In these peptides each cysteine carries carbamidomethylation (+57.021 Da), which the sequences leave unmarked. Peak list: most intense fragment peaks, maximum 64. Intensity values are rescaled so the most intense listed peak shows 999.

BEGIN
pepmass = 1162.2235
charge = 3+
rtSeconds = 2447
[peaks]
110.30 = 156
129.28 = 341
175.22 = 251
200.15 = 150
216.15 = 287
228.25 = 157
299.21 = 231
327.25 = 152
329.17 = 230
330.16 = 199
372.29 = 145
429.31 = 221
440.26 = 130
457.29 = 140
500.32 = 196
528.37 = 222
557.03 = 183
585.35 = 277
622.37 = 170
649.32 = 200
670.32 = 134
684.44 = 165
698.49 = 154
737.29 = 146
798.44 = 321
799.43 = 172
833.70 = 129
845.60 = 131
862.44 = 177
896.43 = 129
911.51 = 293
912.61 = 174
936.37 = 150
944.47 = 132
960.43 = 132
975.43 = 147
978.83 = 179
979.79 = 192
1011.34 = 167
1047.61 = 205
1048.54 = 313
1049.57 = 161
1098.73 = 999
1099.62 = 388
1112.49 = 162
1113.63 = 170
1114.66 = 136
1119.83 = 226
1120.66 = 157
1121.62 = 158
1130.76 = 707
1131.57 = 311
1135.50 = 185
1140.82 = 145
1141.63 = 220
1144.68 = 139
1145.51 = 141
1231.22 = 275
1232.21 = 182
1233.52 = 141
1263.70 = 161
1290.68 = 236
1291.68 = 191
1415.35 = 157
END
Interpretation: KTNLAGLM[Oxidation]DGYFHHEASIEGGQHLNVNVM[Oxidation]NR [strong]
PTMs: oxidation on M8 and oxidation on M29 | Monoisotopic mass: 3483.6412 Da | Precursor error: +2.1 ppm | Backbone bonds with an ion: 12 of 30 | From protein: Formate acetyltransferase 1 (pflB, P09373) | Protein's organism: Escherichia coli | Order not shown by the fragments: T2-L4, G10-Q22, N25-V26, N27-N30
Assigned peaks: 585.35 [b6]; 175.22 [y1]; 1119.83 [y30^3]; 528.37 [b5]; 429.31 [a4]; 649.32 [y5]; 500.32 [a5 or b10-H2O^2]; 557.03 [y9^2]; 862.44 [y7]; 1112.49 [y9]; 110.30 [imm H]; 698.49 [b7]; 327.25 [b3-NH3]; 975.43 [y8]; 457.29 [b4]; 960.43 [b9]; 845.60 [b8]; 440.26 [b4-NH3]

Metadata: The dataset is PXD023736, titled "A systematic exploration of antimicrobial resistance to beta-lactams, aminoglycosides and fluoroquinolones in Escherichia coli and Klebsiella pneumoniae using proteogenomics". Organism of origin: Escherichia coli. Sample conditions: material: cell pellet; medium: Mueller-Hinton II broth; time: overnight culture. Proteins were proteolysed with trypsin. Mass spectrometer Orbitrap Fusion Lumos, fragmentation HCD. Fragment m/z values are accurate only to about 0.5.